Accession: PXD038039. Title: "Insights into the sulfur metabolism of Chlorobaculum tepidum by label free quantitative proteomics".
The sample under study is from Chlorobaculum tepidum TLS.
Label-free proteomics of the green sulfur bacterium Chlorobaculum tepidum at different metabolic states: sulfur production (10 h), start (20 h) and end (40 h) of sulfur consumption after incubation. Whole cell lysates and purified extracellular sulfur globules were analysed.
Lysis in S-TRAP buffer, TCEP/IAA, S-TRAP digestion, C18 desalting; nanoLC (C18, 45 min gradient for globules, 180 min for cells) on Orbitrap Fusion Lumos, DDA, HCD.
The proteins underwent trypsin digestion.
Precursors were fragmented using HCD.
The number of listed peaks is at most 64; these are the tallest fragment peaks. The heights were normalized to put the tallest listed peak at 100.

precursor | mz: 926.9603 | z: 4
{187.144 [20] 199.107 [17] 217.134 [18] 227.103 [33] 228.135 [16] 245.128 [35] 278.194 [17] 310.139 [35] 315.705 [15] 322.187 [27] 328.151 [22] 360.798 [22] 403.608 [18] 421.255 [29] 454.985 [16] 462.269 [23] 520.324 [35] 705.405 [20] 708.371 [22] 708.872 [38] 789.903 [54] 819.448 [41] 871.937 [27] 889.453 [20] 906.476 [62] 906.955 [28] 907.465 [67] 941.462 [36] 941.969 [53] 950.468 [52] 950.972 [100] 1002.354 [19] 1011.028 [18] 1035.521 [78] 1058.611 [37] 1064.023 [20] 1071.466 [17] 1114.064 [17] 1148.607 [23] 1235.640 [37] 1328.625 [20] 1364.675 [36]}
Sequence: no confident match